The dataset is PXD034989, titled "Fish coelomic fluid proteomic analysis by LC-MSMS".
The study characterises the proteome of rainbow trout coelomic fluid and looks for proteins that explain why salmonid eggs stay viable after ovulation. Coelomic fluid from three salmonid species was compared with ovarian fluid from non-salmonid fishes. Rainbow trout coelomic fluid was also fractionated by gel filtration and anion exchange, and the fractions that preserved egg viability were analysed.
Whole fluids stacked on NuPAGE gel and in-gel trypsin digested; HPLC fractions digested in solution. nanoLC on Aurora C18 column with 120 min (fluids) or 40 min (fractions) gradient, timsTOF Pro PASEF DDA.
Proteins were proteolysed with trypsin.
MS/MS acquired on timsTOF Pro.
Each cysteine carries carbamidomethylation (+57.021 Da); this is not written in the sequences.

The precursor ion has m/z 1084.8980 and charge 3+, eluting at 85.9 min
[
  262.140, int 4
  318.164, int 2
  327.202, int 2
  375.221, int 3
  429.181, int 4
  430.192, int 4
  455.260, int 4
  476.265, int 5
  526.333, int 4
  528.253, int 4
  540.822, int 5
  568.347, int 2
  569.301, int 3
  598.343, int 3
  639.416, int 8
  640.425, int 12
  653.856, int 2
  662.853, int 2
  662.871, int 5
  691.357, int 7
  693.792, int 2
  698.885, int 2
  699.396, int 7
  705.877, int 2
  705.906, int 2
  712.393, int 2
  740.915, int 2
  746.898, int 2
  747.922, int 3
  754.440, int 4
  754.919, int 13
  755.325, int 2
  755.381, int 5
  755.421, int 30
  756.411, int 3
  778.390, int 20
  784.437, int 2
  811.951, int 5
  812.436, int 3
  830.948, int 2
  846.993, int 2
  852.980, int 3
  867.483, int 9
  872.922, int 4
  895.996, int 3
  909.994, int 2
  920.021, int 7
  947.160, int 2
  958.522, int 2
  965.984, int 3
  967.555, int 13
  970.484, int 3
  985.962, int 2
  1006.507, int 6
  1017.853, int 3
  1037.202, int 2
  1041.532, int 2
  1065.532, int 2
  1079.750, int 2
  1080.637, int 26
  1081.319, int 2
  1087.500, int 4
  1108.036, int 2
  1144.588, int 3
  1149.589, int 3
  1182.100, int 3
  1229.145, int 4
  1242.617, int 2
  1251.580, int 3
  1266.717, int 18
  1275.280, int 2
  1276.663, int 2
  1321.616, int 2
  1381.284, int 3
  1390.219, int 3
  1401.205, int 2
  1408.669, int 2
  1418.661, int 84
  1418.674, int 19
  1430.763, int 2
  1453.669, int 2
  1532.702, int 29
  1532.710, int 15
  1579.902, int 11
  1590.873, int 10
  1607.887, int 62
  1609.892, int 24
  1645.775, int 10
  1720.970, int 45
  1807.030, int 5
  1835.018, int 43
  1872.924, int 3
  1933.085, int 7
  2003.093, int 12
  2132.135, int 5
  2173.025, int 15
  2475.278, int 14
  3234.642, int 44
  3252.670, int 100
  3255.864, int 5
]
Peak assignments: 3252.670: precursor, 1418.661: y13, 1607.887: b16, 1720.970: b17, 1835.018: b18, 1080.637: b11, 778.390: y7, 1266.717: b12, 2173.025: y20, 1532.710: y14, 2475.278: b24, 967.555: b10, 754.919: b15++, 2003.093: b20, 1645.775: y15, 1590.873: b16-NH3, 639.416: b7, 691.357: y6, 1006.507: y9, 2132.135: b21, 476.265: y4, 540.822: b11++, 754.440: b8, 526.333: b6, 872.922: y16++, 262.140: y2, 455.260: QVIN internal, 1229.145: b24-H2O++, 1872.924: y17, 375.221: y3, 1321.616: y12, 327.202: NVL internal, 653.856: b13-NH3++
Interpretation: KGGIVAIDNVLWGGQVINPAEDDISSQTIDK
Probability: 0.99
Other contenders: none close
Modified residues: none | Molecular formula: C142H230N38O49 | Theoretical neutral mass: 3251.6674 Da | Precursor neutral mass: 3251.672 Da